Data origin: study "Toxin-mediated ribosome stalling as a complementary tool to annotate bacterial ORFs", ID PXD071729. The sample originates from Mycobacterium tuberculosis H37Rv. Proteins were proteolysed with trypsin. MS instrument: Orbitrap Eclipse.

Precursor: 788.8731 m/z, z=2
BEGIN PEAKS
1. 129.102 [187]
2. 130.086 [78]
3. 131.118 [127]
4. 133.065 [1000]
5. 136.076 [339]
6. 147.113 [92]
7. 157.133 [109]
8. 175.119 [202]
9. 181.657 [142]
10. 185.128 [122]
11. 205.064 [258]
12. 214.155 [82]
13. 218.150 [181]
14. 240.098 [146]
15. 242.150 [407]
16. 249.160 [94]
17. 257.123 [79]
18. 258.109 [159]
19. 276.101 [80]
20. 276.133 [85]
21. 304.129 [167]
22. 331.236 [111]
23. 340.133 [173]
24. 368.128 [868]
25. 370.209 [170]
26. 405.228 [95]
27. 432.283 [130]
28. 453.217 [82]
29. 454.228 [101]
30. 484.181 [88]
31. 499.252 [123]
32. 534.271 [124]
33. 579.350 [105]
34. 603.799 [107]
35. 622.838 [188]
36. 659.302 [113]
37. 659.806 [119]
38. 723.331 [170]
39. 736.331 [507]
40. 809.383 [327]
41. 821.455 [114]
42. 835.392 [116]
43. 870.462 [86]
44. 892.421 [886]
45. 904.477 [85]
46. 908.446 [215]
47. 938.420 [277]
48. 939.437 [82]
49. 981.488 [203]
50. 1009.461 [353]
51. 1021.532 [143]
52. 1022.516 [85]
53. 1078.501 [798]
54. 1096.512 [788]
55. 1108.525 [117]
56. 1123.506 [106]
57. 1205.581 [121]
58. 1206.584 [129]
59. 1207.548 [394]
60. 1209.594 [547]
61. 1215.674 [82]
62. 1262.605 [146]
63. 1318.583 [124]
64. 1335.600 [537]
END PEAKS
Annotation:
- 175.119: y1 +R
- 405.228: y3 +VM
- 534.271: y4 +E
- 736.331: y6 +SD
- 835.392: y7 +V
- 892.421: y8 +G
- 1078.501: y9 +W
- 1207.548: y10 +E
- 1335.600: y11 +Q
- 242.150: b2 +IQ
- 370.209: b3 +Q
- 499.252: b4 +E
- 1318.583: y11-NH3
- 659.302: y11-H2O(2+)
- 723.331: y12-H2O(2+)
- 214.155: a2
- 659.806: y11-H2O(2+) isotope
Peptide: IQQEWGVSDEVMR
Est. probability: 99%
Modifications: none
Elemental formula: C67H105N19O23S
Calculated mass: 1575.7351 Da
Explained intensity: 35%
Bonds covered: 9 of 12
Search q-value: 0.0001
Protein match: Aspartyl/glutamyl-tRNA(Asn/Gln) amidotransferase subunit B (gatB, P9WN61)
Location: 338-350
Neutral mass: 1575.732 Da
Order not shown by the fragments: I1-Q2, S8-D9, V11-M12
Probably co-isolated: M[Oxidation]GYIDC[Carbamidomethyl]NQFTLAK/2 at m/z 788.86, with y1 147.113, b2 205.064, y2 218.150, y3 331.236, b3 368.128, y4 432.283, y5 579.350, y7 821.455, y8 981.488, y9 1096.512, y10 1209.594